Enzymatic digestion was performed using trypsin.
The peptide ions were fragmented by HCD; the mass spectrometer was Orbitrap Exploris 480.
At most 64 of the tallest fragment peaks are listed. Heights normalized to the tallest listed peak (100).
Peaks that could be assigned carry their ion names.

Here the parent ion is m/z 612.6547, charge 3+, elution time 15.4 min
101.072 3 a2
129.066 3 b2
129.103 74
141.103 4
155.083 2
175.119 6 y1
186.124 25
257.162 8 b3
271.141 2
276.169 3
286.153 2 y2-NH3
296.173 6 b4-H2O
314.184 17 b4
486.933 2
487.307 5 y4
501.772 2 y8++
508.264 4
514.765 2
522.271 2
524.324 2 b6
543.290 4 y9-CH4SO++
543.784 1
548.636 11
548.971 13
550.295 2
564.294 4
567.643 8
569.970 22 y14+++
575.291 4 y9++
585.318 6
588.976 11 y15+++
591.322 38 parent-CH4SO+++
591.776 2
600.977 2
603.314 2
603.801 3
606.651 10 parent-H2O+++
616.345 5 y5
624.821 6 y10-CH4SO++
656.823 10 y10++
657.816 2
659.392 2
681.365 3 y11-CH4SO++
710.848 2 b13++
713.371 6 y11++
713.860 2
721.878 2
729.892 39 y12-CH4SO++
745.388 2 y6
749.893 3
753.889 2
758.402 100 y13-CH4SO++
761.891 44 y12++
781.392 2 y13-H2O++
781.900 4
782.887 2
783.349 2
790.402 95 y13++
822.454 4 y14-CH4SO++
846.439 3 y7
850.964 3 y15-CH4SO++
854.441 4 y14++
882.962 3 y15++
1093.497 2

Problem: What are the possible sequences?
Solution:
1) AGKGPIYM(ox)RTEEAIQR 99%